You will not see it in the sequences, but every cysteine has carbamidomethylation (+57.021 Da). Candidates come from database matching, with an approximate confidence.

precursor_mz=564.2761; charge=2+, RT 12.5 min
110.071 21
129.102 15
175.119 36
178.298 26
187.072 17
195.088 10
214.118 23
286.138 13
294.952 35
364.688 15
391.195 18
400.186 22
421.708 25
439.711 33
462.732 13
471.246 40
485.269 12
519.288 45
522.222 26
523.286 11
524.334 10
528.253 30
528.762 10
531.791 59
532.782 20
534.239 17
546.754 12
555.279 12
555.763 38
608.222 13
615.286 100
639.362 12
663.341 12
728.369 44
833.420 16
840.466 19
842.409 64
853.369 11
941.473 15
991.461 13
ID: ADVNLSHSER (near certain, 99%)
PTMs: none | Theoretical neutral mass: 1126.5367 Da | Explained intensity: 56% | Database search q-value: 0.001 | Neutral mass: 1126.538 Da | Order not fixed by the main ion series: S8-E9
Peak identities: 110.07 [imm H] | 175.12 [y1] | 187.07 [b2] | 214.12 [internal-VN] | 286.14 [b3] | 364.69 [y6++] | 391.20 [y3] | 400.19 [b4] | 421.71 [y7++] | 462.73 [y8-NH3++] | 471.25 [y8++] | 528.25 [y4] | 528.76 [y9++] | 555.28 [p-H2O++] | 555.76 [p-NH3++] | 615.29 [y5] | 728.37 [y6] | 842.41 [y7] | 941.47 [y8]

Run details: Digest: trypsin. Instrument: Orbitrap Fusion Lumos.